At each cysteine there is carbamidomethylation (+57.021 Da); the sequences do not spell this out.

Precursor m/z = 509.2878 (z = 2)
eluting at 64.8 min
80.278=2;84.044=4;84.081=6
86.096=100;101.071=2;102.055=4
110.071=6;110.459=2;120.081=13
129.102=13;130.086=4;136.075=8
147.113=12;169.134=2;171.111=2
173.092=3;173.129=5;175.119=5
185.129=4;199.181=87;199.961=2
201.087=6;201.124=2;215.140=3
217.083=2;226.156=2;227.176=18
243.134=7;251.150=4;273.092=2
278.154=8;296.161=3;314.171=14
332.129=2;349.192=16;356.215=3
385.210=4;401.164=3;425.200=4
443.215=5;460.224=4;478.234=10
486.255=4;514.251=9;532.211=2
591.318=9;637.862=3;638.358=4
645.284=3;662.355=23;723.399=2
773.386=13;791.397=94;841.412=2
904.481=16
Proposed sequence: LIEALEAMK, 99%
PTMs: none
Calculated monoisotopic mass: 1016.5576 Da
Precursor error: +3.4 ppm
Bonds covered: 8 of 8
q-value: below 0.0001
Protein: Transmembrane protein (TGME49_258870, S8F787)
Residues: 392-400
Stretches of unproven order: none
Peak labels: {"84.044": "Imm-E-H2O", "84.081": "Imm-K-NH3", "86.096": "Imm-L/I", "102.055": "Imm-E", "129.102": "y1-H2O+", "130.086": "y1-NH3+", "147.113": "y1+", "173.092": "internal EA-CO", "185.129": "internal AL", "199.181": "a2+", "201.087": "internal EA", "215.140": "internal IE-CO", "227.176": "b2+", "243.134": "internal IE", "278.154": "y2+", "296.161": "y5++", "314.171": "internal IEA", "332.129": "internal EAM", "349.192": "y3+", "356.215": "b3+", "385.210": "internal ALEA", "443.215": "internal EALE", "460.224": "y4-H2O+", "478.234": "y4+", "591.318": "y5+", "662.355": "y6+", "773.386": "y7-H2O+", "791.397": "y7+", "904.481": "y8+"}

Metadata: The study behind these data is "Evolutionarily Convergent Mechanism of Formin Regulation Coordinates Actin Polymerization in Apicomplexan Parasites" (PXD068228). Taxonomy: Toxoplasma gondii ME49. Conditions of this sample: strain: ME49; extract: in-gel tryptic digest. The protein sample was treated with trypsin for digestion. Spectra were acquired on Orbitrap Eclipse.